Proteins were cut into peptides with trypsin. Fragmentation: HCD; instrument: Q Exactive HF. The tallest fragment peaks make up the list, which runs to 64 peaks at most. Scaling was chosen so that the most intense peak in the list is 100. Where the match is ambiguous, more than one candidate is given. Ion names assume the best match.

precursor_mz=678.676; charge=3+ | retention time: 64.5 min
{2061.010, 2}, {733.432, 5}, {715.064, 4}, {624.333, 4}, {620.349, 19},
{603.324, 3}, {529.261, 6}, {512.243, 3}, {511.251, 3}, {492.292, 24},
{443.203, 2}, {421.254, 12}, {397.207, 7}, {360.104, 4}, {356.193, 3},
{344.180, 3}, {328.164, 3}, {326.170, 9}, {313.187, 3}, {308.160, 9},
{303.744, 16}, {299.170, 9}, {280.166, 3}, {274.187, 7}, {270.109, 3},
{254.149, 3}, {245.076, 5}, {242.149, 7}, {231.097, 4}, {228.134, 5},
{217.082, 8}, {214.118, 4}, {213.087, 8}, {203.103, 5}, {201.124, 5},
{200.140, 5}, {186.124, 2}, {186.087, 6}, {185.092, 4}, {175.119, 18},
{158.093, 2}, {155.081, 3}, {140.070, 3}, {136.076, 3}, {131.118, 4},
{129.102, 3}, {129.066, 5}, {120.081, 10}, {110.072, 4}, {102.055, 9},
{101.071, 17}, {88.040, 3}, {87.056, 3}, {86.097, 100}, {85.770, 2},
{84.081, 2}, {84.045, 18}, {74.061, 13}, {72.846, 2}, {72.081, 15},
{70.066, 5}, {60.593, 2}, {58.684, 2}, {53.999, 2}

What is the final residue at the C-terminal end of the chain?
R (arginine).

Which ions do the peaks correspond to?
72.08 Imm-V; 74.06 Imm-T; 84.05 Imm-E-H2O; 86.10 Imm-L/I; 87.06 Imm-N; 88.04 Imm-D; 101.07 Imm-Q; 102.06 a1; 120.08 Imm-F; 158.09 y1-NH3; 175.12 y1; 186.09 int. AN; 200.14 int. NI-CO; 203.10 a2; 213.09 b2-H2O; 217.08 int. TD; 228.13 int. NI; 231.10 b2; 242.15 int. IQ; 245.08 int. DE; 274.19 y2; 299.17 int. LAN; 313.19 int. IQA; 326.17 b3-H2O; 344.18 b3; 356.19 int. NIQ; 360.10 int. DED; 397.21 b4-H2O; 421.25 y3; 492.29 y4; 511.25 b5-H2O; 529.26 b5; 603.32 y5-NH3; 620.35 y5; 624.33 b6-H2O; 733.43 y6

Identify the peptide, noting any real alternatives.
ETLANIQATDEDLQAFVR
Conf.: 99%

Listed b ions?
b2, b3 and b5.

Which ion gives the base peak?
The ion observed at m/z 86.097 is Imm-L/I. It represents the immonium ion of leucine or isoleucine.

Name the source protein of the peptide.
Glutamyl-tRNA(Gln) amidotransferase subunit A (gatA, A0ABM9MRG3), residues 30 to 47.